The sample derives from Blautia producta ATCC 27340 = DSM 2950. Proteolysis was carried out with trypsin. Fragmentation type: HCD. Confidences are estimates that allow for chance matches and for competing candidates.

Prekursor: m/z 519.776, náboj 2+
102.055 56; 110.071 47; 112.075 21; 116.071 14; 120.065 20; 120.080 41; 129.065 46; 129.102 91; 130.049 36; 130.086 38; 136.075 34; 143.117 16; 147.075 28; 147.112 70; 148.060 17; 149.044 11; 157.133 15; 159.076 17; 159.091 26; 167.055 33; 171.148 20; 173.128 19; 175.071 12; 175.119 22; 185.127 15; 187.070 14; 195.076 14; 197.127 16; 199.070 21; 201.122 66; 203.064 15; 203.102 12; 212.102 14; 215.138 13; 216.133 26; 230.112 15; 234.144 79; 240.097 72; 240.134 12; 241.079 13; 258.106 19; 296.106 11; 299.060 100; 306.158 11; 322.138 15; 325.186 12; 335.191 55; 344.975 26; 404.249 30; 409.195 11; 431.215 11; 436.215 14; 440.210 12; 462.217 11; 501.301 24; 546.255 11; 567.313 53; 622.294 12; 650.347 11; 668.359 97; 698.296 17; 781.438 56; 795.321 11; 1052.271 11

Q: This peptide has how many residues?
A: Length: 9 residues.

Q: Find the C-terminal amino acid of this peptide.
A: Lysine [K].

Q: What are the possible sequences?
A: EQITYGLSK
Est. probability: 99%

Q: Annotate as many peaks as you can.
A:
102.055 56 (a1); 110.071 47 (?); 112.075 21 (?); 116.071 14 (?); 120.065 20 (?); 120.080 41 (?); 129.065 46 (?); 129.102 91 (y1-H2O); 130.049 36 (?); 130.086 38 (y1-NH3); 136.075 34 (immonium Y); 143.117 16 (?); 147.075 28 (?); 147.112 70 (y1); 148.060 17 (?); 149.044 11 (?); 157.133 15 (?); 159.076 17 (?); 159.091 26 (?); 167.055 33 (?); 171.148 20 (?); 173.128 19 (?); 175.071 12 (?); 175.119 22 (?); 185.127 15 (?); 187.070 14 (?); 195.076 14 (?); 197.127 16 (?); 199.070 21 (?); 201.122 66 (?); 203.064 15 (?); 203.102 12 (?); 212.102 14 (?); 215.138 13 (?); 216.133 26 (y2-H2O); 230.112 15 (a2); 234.144 79 (y2); 240.097 72 (b2-H2O); 240.134 12 (?); 241.079 13 (b2-NH3); 258.106 19 (b2); 296.106 11 (?); 299.060 100 (?); 306.158 11 (?); 322.138 15 (internal-TYG); 325.186 12 (?); 335.191 55 (?); 344.975 26 (?); 404.249 30 (y4); 409.195 11 (?); 431.215 11 (?); 436.215 14 (?); 440.210 12 (?); 462.217 11 (?); 501.301 24 (?); 546.255 11 (?); 567.313 53 (y5); 622.294 12 (?); 650.347 11 (y6-H2O); 668.359 97 (y6); 698.296 17 (?); 781.438 56 (y7); 795.321 11 (?); 1052.271 11 (?)

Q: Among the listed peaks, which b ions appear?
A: b2.